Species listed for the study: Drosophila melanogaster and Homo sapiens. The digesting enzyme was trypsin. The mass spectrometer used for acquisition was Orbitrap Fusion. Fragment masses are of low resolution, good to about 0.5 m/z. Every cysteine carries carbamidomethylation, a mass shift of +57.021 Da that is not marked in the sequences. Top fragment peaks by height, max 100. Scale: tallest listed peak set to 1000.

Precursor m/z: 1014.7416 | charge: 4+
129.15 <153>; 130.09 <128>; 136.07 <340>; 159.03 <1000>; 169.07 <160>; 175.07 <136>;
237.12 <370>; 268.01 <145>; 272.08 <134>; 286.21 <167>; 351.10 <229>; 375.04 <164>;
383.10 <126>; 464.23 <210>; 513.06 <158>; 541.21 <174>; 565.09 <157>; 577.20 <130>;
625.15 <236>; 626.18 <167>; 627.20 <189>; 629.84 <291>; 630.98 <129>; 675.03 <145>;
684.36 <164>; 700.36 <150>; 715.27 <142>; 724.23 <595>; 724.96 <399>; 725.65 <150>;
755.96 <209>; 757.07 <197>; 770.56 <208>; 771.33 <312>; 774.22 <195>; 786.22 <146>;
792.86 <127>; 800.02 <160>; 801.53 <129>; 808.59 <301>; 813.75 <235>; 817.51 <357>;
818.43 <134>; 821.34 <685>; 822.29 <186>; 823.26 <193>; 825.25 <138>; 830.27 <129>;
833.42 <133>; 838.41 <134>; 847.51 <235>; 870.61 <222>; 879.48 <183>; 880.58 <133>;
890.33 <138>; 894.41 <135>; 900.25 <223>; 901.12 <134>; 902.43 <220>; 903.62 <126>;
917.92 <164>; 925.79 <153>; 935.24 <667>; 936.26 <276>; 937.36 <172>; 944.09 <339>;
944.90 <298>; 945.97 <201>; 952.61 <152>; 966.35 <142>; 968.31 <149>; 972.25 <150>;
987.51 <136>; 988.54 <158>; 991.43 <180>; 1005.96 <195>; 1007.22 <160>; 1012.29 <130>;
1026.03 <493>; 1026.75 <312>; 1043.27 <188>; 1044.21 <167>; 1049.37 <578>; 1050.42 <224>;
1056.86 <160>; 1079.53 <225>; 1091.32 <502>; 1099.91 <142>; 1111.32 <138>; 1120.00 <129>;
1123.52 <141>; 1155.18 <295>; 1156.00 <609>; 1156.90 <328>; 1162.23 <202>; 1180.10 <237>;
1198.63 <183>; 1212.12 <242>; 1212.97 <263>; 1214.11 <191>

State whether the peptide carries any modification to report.
The answer is no.

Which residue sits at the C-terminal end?
R = arginine.

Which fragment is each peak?
| m/z | ion |
|---|---|
| 136.07 | Imm-Y |
| 159.03 | Imm-W |
| 175.07 | y1 |
| 237.12 | b2 |
| 351.10 | b3 |
| 375.04 | y3 |
| 577.20 | b5 |
| 625.15 | y5 |
| 724.23 | y6 |
| 808.59 | b20^3 |
| 817.51 | y14^2 |
| 821.34 | y7 |
| 822.29 | y7 M+1 |
| 935.24 | y8 or b8 |
| 1026.03 | b17^2 |
| 1049.37 | y9 |
| 1050.42 | y9 M+1 |
| 1091.32 | b18^2 |
| 1156.00 | b19^2 |
| 1212.12 | b20^2 |

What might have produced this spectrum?
- VHNILKDDPNHDLSCEYMQLWPTSINNPVSYSLR | high

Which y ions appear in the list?
y1, y3, y5, y6, y7, y9 and y14.

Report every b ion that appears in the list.
b2, b3, b5, b17, b18, b19 and b20.